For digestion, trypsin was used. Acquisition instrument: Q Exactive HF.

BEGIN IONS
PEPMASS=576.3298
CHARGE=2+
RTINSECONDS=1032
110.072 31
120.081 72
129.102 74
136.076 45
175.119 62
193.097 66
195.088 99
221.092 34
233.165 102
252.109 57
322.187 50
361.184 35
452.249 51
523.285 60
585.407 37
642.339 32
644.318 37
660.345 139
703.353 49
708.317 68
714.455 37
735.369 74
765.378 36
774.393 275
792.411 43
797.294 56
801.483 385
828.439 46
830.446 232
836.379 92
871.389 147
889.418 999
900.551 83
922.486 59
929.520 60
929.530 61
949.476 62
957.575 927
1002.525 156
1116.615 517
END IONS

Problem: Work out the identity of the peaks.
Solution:
175.119	y1
585.407	y5
714.455	y6
801.483	y7
900.551	y8
957.575	y9
195.088	b2
252.109	b3
110.072	imm H

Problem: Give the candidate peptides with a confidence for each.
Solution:
  GHGVSEVVVLR [99%]